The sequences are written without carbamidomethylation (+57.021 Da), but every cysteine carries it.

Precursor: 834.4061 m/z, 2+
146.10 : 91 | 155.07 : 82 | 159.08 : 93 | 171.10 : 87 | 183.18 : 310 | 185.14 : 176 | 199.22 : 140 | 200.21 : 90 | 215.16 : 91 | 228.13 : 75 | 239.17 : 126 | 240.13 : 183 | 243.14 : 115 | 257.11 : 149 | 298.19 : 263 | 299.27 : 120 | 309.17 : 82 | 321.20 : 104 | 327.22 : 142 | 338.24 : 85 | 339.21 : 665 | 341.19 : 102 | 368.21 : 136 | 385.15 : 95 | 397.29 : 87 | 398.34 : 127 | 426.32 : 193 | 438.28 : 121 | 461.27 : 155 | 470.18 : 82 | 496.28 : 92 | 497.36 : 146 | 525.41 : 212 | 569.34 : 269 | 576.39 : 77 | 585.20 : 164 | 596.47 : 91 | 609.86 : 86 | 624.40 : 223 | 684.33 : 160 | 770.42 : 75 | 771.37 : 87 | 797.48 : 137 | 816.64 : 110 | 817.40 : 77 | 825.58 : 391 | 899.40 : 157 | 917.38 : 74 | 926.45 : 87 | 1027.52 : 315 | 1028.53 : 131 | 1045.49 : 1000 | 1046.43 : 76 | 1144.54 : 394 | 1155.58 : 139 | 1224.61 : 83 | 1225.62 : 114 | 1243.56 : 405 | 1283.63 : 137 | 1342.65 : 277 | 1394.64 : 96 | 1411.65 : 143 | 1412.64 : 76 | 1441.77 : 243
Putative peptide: QQQQQTELDMVPGR(+10), 0.99
PTMs: a heavy SILAC label on R14
Molecular formula: C61[13C]6H112N18[15N]4O25S
Monoisotopic mass: 1666.7972 Da
Bonds covered: 12 of 13
Protein match: Aryl hydrocarbon receptor nuclear translocator (ARNT, P27540)
Position in protein: 503-516
Protein's organism: Homo sapiens
Observed mass: 1666.798 Da
Residues whose order the peaks leave open: P12-G13
Assigned peaks: y1 at 185.14; b2-H2O at 239.17; b2-NH3 at 240.13; b2 at 257.11; y3-H2O at 321.20; y3 at 339.21; b3-NH3 at 368.21; b3 at 385.15; y4 at 438.28; b4-NH3 at 496.28; y5 at 569.34; b5-NH3 at 624.40; y6 at 684.33; y13²⁺ at 770.42; y7 at 797.48; prec-H2O²⁺ at 825.58; y8 at 926.45; y9 at 1027.52; y9 iso1 at 1028.53; y10 at 1155.58; y11 at 1283.63; y12-NH3 at 1394.64; y12 at 1411.65; y12 iso1 at 1412.64

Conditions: This one is from Homo sapiens. The instrument used was Orbitrap Fusion. The fragment scans are low resolution (about ±0.5 m/z).